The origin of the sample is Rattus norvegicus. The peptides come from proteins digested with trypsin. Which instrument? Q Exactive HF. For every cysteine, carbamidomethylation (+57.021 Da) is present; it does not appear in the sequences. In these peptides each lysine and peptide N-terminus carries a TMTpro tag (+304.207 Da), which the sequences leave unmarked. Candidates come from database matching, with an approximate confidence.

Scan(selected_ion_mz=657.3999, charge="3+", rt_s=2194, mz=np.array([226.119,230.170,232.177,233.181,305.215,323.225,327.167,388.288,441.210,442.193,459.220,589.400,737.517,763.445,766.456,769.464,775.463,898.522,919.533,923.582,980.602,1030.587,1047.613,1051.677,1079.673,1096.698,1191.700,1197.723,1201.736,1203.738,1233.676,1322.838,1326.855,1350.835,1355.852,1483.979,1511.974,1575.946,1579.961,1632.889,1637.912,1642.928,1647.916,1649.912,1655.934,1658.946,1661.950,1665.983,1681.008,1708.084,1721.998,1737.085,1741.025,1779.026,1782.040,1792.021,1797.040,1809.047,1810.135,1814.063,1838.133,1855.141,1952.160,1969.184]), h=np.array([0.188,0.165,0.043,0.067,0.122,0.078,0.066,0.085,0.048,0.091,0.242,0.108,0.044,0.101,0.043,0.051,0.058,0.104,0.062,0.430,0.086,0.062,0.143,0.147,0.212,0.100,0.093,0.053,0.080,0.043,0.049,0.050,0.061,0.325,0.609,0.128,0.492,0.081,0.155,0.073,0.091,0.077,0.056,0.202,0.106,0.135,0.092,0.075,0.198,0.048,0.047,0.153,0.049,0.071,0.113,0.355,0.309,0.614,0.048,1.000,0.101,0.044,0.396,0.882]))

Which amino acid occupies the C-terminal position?
Asparagine (N).

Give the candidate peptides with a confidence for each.
1) KADGVKPQTN, 99%

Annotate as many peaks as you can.
305.215 tag ion; 327.167 PQT internal; 441.210 y4-H2O+; 442.193 y4-NH3+; 459.220 y4+; 589.400 GVK internal; 737.517 b1+; 923.582 b3+; 980.602 b4+; 1030.587 y7-NH3+; 1047.613 y7+; 1051.677 a5+; 1079.673 b5+; 1233.676 y9+; 1483.979 a6+; 1511.974 b6+; 1737.085 b8+; 1810.135 a9+; 1838.133 b9+